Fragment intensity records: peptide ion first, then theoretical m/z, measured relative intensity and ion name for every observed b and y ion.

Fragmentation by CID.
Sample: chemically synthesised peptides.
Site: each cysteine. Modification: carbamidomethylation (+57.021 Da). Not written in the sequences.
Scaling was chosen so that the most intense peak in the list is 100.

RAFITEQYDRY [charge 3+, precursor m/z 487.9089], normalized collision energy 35
182.081|10.0 <y1>, 228.146|1.0 <b2>, 295.176|11.0 <b5^2>, 308.640|17.0 <y4^2>, 338.182|10.0 <y2>,
359.698|17.0 <b6^2>, 372.669|28.0 <y5^2>, 375.214|17.0 <b3>, 423.727|31.0 <b7^2>, 437.190|18.0 <y6^2>,
453.209|47.0 <y3>, 488.298|17.0 <b4>, 505.259|60.0 <b8^2>, 544.256|1.0 <y8^2>, 562.772|3.0 <b9^2>,
589.346|42.0 <b5>, 616.273|100.0 <y4>, 617.791|35.0 <y9^2>, 640.823|35.0 <b10^2>, 718.388|29.0 <b6>,
744.331|47.0 <y5>, 846.447|15.0 <b7>, 873.374|6.0 <y6>

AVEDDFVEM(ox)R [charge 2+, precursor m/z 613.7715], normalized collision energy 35
175.119|2.0 <y1>, 300.155|9.0 <b3>, 322.154|19.0 <y2>, 406.684|2.0 <y6^2>, 415.182|11.0 <b4>,
451.197|100.0 <y3>, 528.719|85.0 <y8^2>, 530.209|21.0 <b5>, 550.265|58.0 <y4>, 578.253|14.0 <y9^2>,
677.278|27.0 <b6>, 697.334|34.0 <y5>, 776.346|41.0 <b7>, 812.361|32.0 <y6>, 905.389|10.0 <b8>,
927.388|66.0 <y7>, 1052.424|8.0 <b9>, 1056.430|87.0 <y8>

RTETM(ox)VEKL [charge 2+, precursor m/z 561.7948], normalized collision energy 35
258.156|4.3 <b2>, 260.197|19.6 <y2>, 387.199|8.7 <b3>, 389.239|6.5 <y3>, 432.200|4.3 <b7^2>,
483.744|6.5 <y8^2>, 488.246|8.7 <b4>, 496.247|8.7 <b8^2>, 635.282|21.7 <b5>, 734.350|39.1 <b6>,
736.391|10.9 <y6>, 863.393|100.0 <b7>, 865.434|10.9 <y7>, 991.488|6.5 <b8>

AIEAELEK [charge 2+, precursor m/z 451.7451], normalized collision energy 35
147.113|2.0 <y1>, 185.128|27.0 <b2>, 276.155|1.0 <y2>, 314.171|6.0 <b3>, 359.685|2.0 <y6^2>,
385.208|2.0 <b4>, 389.239|2.0 <y3>, 416.227|4.0 <y7^2>, 514.251|2.0 <b5>, 518.282|3.0 <y4>,
589.319|18.0 <y5>, 627.335|2.0 <b6>, 718.362|100.0 <y6>, 756.377|3.0 <b7>

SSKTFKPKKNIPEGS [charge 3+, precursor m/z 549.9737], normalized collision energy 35
163.071|3.0 <y2>, 175.071|2.0 <b2>, 276.145|1.0 <b5^2>, 292.114|1.0 <y3>, 303.166|6.0 <b3>,
340.192|2.0 <b6^2>, 372.698|2.0 <y7^2>, 389.167|37.0 <y4>, 404.214|11.0 <b4>, 452.766|10.0 <b8^2>,
485.272|36.0 <y9^2>, 502.251|5.0 <y5>, 516.814|5.0 <b9^2>, 573.835|2.0 <b10^2>, 616.294|9.0 <y6>,
622.854|18.0 <y11^2>, 630.377|100.0 <b11^2>, 673.377|62.0 <y12^2>, 678.904|11.0 <b12^2>, 679.377|19.0 <b6>,
737.425|48.0 <y13^2>, 743.425|67.0 <b13^2>, 744.389|15.0 <y7>, 771.936|30.0 <b14^2>, 780.941|10.0 <y14^2>,
872.484|2.0 <y8>, 904.525|1.0 <b8>, 969.536|13.0 <y9>